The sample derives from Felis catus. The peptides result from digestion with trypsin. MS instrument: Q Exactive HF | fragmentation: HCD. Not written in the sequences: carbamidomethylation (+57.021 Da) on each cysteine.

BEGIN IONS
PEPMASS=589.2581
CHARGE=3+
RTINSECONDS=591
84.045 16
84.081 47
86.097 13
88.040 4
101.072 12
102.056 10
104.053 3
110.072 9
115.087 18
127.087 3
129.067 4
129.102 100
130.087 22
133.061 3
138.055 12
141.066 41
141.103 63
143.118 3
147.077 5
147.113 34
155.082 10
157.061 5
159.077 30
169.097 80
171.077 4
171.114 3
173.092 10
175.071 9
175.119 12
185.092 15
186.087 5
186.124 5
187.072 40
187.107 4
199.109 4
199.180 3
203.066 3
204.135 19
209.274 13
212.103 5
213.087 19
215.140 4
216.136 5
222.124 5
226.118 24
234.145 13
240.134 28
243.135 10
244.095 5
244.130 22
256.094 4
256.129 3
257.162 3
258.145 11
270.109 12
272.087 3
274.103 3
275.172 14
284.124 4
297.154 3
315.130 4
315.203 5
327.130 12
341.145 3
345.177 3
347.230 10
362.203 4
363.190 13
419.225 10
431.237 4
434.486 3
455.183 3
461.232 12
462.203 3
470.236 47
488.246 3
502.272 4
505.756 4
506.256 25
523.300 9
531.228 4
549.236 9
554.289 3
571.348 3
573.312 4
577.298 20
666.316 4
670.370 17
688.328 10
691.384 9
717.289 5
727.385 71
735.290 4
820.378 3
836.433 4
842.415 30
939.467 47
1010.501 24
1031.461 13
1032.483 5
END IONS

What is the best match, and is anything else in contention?
ADSSDKMPNDQASGSAGK
Posterior probability: 99%
Lower-ranked matches: nothing close

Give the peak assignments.
84.045 (Imm-Q-17); 84.081 (Imm-K-17); 88.040 (Imm-D); 101.072 (Imm-Q); 104.053 (Imm-M); 129.102 (y1-18); 130.087 (y1-17); 147.113 (y1); 159.077 (a2); 173.092 (y4-17(2+)); 186.124 (y2-18); 187.072 (b2); 187.107 (y2-17); 204.135 (y2); 256.094 (b3-18); 257.162 (y3-18); 258.145 (y3-17); 274.103 (b3); 275.172 (y3); 315.130 (int. DQA); 327.130 (int. PND); 345.177 (y4-17); 362.203 (y4); 419.225 (y5); 462.203 (int. SDKM); 488.246 (y6-18); 506.256 (y6); 577.298 (y7); 688.328 (y8-17); 717.289 (b7-18); 735.290 (b7); 820.378 (y9)

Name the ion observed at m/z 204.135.
The annotation at m/z 204.135 is y2, which stands for the last 2 residues (GK), charge 1+.

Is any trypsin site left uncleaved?
The enzyme failed to cut after K6, giving a count of 1.